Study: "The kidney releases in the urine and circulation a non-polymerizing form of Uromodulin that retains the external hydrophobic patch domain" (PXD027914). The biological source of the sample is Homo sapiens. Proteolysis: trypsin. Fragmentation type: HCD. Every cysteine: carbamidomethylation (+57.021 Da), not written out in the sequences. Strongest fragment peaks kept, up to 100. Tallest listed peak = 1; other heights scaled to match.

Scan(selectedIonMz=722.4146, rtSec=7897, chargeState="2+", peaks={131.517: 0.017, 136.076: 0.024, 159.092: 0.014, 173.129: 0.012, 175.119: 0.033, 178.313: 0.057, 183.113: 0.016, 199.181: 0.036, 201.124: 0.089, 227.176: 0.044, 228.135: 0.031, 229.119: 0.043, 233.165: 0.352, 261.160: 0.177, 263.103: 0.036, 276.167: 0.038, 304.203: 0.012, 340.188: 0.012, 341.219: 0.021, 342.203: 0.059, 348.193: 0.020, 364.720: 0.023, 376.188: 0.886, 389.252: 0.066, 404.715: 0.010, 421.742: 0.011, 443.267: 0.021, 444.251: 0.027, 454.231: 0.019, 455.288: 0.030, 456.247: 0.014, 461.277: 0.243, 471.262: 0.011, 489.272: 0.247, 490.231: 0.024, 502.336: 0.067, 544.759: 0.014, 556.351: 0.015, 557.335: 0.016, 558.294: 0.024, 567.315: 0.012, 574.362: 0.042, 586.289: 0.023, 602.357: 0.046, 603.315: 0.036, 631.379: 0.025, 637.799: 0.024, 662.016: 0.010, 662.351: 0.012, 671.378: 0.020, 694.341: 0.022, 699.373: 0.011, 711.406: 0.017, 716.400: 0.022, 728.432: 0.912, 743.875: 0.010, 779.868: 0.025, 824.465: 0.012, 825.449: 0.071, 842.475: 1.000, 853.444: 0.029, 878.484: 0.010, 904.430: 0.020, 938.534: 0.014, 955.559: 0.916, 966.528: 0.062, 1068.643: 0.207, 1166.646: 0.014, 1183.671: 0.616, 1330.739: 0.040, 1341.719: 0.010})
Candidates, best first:
1. LFDIINPEIITR, probability 99%
Modifications: none | Calculated mass: 1442.8133 Da | Precursor error: +0.9 ppm | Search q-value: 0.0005 | Protein match: Cholesteryl ester transfer protein (CETP, P11597) | Organism: Homo sapiens | Termini: one end was not made by the enzyme
Fragment annotation: {"y1": 175.119, "y2": 276.167, "y3": 389.252, "y4": 502.336, "y5": 631.379, "y6": 728.432, "y6^2": 364.720, "y7": 842.475, "y7^2": 421.742, "y8": 955.559, "y9": 1068.643, "y10": 1183.671, "y11": 1330.739, "b2": 261.160, "b3": 376.188, "b4": 489.272, "b5": 602.357, "b6": 716.400, "y6-NH3": 711.406, "y7-H2O": 824.465, "y7-NH3": 825.449, "y8-NH3": 938.534, "y10-NH3": 1166.646, "b4-H2O": 471.262, "b6-NH3": 699.373, "a2": 233.165, "a3": 348.193, "a4": 461.277, "a5": 574.362, "II-CO internal": 199.181, "DI-CO internal": 201.124, "II internal": 227.176, "IN internal": 228.135, "DI internal": 229.119, "FD internal": 263.103, "PEI internal": 340.188, "IIN internal": 341.219, "DII internal": 342.203, "INPE internal": 454.231, "DIIN internal": 456.247}